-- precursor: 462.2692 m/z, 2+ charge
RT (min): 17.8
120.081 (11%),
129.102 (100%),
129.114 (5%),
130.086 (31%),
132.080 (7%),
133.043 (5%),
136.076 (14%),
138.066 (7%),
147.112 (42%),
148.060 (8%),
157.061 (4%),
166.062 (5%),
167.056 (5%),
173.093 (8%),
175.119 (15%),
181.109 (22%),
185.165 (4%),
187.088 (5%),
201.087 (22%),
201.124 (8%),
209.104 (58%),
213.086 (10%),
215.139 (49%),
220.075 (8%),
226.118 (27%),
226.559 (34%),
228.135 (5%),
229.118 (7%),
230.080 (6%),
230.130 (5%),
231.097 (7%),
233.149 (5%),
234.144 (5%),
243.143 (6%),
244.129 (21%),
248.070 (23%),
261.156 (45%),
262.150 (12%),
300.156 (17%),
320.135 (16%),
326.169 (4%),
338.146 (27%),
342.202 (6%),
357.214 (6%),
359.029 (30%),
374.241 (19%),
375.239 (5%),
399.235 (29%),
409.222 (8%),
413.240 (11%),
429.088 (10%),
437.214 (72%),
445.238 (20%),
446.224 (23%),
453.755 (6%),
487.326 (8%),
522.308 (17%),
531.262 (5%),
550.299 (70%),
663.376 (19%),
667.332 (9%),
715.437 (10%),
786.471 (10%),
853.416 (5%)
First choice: HAEVIINK, very high, 99%
Formula: C41H70N12O12; Calculated mass: 922.5236 Da; Precursor mass error: +0.3 ppm; Matched intensity: 61%; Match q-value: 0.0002; From protein: Methylmalonyl Co-A mutase-associated GTPase MeaB (CBS1_05580, A0ABX5QRY5); Species: Fervidobacterium changbaicum; Neutral mass: 922.524 Da
Explained peaks: y_1-H2O+ (129.10); b_4+ (437.21); b_5+ (550.30); b_2+ (209.10); y_2+ (261.16); y_1+ (147.11); y_1-NH3+ (130.09); b_3+ (338.15); a_2+ (181.11); int(AE) (201.09); y_2-NH3+ (244.13); y_3+ (374.24); b_6+ (663.38); int(AEV) (300.16); b_3-H2O+ (320.14); int(AEVI) (413.24); y_7+ (786.47); y_6+ (715.44); int(AE-CO) (173.09); a_4+ (409.22); int(EV-CO) (201.12); y_4+ (487.33); int(EV) (229.12); precursor-NH3++ (453.76); int(EVI) (342.20); y_2-H2O+ (243.14); y_3-NH3+ (357.21); int(IN) (228.14)

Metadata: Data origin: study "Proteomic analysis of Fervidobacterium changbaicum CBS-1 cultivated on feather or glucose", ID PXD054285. Organism: Fervidobacterium changbaicum. Proteins were digested with trypsin. Spectra were acquired on Orbitrap Exploris 480.